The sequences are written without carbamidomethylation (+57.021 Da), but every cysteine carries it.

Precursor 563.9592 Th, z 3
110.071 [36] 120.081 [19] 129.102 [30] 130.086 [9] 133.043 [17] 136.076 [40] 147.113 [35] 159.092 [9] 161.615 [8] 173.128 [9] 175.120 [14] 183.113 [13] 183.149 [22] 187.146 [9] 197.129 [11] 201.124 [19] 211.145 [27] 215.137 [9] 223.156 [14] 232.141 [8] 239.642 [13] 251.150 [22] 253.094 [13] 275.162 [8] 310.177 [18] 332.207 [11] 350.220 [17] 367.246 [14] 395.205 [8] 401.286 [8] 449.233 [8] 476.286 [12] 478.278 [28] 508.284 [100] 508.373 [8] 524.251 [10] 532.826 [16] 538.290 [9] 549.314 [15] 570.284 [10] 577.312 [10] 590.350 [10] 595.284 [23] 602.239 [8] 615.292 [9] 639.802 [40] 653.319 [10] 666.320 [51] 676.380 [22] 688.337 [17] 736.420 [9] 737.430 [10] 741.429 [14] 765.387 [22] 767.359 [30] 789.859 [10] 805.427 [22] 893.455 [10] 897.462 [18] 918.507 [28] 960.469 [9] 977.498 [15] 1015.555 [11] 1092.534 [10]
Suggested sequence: ELAQQVQQVAAEYGR
Match confidence: secure, 99%
Modified residues: none | Chemical formula: C72H116N22O25 | Matched intensity: 18% | Stretches of unproven order: E1-Q5, V6-Q7
Matched peaks: immonium Y (136.076), y1 (175.120), a2 (215.137), y2 (232.141), y3 (395.205), y4 (524.251), b5 (570.284), y5 (595.284), y6 (666.320), y7 (765.387), y8 (893.455)
Further peaks fit a co-eluting peptide: LPLEVM[Oxidation]VVGR, charge 2, m/z 564.83; its peaks: b2 (211.145), y5 (577.312), y6 (676.380), y7 (805.427), y8 (918.507)

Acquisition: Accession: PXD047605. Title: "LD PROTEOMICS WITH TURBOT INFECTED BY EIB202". In terms of species, the sample is from Scophthalmus maximus. Experimental condition: material: liver lipid droplets; time: 48 hours post-injection; treatment: PBS injection (control). Proteins were digested with trypsin. These are HCD spectra acquired on Q Exactive HF.